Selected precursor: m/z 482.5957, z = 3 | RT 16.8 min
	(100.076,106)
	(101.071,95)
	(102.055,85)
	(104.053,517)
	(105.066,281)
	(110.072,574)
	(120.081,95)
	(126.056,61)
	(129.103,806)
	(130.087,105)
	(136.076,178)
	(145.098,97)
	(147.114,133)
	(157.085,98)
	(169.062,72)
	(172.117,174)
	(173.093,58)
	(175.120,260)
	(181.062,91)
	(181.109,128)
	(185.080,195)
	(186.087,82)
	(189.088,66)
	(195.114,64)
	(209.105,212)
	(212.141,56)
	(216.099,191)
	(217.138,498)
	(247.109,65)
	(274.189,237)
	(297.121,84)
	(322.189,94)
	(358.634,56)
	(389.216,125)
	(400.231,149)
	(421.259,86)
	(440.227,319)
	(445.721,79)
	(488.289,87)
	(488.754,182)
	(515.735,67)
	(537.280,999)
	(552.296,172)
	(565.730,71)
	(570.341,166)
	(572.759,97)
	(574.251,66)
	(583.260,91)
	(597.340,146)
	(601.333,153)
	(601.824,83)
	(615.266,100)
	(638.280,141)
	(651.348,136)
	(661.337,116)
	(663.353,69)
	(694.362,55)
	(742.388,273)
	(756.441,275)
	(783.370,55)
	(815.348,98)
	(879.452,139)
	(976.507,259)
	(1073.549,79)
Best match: MLKPPHGDGLPQR, 0.99
PTMs: none | Chemical formula: C63H104N20O17S | Protein match: Aconitate hydratase, mitochondrial (ACO1, P19414) | Residues: 520-532
Assignments:
m/z 101.07: immonium Q
m/z 104.05: immonium M
m/z 110.07: immonium H
m/z 175.12: y1
m/z 195.11: internal PP
m/z 217.14: a2
m/z 400.23: y3
m/z 440.23: y8^2
m/z 488.75: y9^2
m/z 537.28: y10^2
m/z 570.34: y5
m/z 601.33: y11^2
m/z 742.39: y7
m/z 879.45: y8
m/z 976.51: y9
m/z 1073.55: y10

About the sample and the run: The biological source of the sample is Saccharomyces cerevisiae. Sample conditions: material: mitochondria; genotype: fmp40 deletion; method: Orbitrap Exploris 480, DDA positive mode. Protease: trypsin. Fragmentation type: HCD.